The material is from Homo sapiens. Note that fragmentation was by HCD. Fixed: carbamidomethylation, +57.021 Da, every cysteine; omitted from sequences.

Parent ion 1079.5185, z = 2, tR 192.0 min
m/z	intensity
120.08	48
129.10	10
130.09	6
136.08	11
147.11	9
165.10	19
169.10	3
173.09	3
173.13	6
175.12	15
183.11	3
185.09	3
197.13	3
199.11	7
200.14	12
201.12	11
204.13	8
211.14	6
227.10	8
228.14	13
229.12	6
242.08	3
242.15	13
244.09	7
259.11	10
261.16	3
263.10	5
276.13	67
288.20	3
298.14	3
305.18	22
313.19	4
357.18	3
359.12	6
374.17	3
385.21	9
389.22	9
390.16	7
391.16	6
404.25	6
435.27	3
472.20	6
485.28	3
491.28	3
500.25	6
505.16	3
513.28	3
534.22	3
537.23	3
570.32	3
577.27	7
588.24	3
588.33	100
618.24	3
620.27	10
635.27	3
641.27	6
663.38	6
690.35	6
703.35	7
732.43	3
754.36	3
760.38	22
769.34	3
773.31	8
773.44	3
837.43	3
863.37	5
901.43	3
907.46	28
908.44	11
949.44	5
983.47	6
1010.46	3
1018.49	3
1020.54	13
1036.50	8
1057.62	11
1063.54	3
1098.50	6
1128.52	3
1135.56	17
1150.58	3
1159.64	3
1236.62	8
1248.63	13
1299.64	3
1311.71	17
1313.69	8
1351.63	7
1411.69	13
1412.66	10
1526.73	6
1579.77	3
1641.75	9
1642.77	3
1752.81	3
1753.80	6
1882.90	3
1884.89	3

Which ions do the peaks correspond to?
{"147.11": "y1 +K", "204.13": "y2 +G", "305.18": "y3 +T", "404.25": "y4 +V", "491.28": "y5 +S", "588.33": "y6 +P", "703.35": "y7 +D", "760.38": "y8 +G", "907.46": "y9 +F", "1020.54": "y10 +L", "1135.56": "y11 +D", "1526.73": "y14 +DYL", "1641.75": "y15 +D", "1882.90": "y17 +IQ", "276.13": "b2 +FQ", "389.22": "b3 +I", "129.10": "y1-H2O", "130.09": "y1-NH3", "570.32": "y6-H2O", "1752.81": "y16-NH3", "259.11": "b2-NH3", "500.25": "b4-NH3", "173.13": "int. VT-CO", "183.11": "int. VT-H2O", "185.09": "int. PS", "201.12": "int. VT", "229.12": "int. LD", "242.15": "int. QI", "244.09": "int. QD", "261.16": "int. LF", "357.18": "int. IQD", "359.12": "int. QDD", "385.21": "int. PSVT", "472.20": "int. IQDD", "120.08": "Imm-F", "136.08": "Imm-Y", "1753.80": "y16-NH3 isotope"}

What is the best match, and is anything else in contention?
#1 FQIQDDYLDLFGDPSVTGK	confident, 99%

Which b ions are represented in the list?
b2 and b3.

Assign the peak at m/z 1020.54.
The peak at m/z 1020.54 belongs to y10, i.e. the last 10 residues (LFGDPSVTGK), charge 1+.

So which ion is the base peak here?
m/z 588.33 is due to y6, that is, the last 6 residues (PSVTGK), charge 1+.